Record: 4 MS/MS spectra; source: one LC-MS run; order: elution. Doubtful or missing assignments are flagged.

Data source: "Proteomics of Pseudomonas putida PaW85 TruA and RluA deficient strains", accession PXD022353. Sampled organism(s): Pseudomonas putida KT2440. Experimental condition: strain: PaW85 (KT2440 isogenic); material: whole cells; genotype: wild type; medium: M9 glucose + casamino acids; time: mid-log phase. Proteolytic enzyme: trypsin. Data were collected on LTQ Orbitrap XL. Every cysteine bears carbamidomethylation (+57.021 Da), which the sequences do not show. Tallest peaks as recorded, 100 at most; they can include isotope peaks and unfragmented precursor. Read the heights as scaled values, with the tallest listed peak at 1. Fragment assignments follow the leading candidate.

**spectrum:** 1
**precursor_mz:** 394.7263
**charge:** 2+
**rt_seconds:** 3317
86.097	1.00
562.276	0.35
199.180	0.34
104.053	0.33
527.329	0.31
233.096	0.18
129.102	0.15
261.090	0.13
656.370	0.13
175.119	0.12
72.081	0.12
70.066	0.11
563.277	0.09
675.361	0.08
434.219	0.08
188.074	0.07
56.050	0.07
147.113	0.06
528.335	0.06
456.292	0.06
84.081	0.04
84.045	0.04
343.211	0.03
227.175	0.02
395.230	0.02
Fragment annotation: none made
Best candidate: not identified

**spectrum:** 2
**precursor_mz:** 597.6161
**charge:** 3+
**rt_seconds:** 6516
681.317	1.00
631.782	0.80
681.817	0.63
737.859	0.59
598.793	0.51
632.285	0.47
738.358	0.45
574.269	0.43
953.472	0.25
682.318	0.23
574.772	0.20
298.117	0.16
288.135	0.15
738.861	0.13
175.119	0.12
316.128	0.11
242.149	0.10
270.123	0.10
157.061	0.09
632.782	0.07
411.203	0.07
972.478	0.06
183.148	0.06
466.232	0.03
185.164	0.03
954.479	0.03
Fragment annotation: none made
Best candidate: unidentified

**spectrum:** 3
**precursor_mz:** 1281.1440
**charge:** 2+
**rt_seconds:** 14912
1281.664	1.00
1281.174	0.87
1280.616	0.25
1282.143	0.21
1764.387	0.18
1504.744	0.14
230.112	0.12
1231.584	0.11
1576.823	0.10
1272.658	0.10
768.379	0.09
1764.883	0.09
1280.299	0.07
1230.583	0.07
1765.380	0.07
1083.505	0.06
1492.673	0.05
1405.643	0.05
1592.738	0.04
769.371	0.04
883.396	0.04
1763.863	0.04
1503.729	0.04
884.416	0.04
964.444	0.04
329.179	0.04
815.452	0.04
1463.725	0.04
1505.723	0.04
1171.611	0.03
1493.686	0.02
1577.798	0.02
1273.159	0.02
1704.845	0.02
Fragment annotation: none made
Best candidate: none found

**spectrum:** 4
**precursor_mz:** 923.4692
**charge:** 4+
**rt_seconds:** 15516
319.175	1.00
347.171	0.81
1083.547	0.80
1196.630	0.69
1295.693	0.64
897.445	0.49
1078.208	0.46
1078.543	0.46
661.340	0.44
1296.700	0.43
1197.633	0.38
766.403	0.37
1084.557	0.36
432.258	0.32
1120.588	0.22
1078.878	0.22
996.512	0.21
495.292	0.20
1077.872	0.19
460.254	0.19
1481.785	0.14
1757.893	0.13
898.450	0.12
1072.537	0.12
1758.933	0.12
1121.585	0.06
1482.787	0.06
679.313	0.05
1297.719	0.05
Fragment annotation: {"319.175": "a4", "347.171": "b4", "432.258": "a5", "460.254": "b5", "495.292": "y4", "766.403": "y7", "897.445": "y8", "898.450": "y8 13C", "996.512": "y9", "1077.872": "y30^3", "1078.208": "y30^3 13C", "1078.543": "y30^3 13C2", "1078.878": "y30^3 13C3", "1083.547": "y10", "1084.557": "y10 13C", "1120.588": "b12", "1121.585": "b12 13C", "1196.630": "y11", "1197.633": "y11 13C", "1295.693": "y12", "1296.700": "y12 13C", "1481.785": "y14", "1482.787": "y14 13C", "1757.893": "y16"}
Best candidate: AAGFIPLAHGGQPWQDSTVFESVVLSVMGVDGYKK [90%]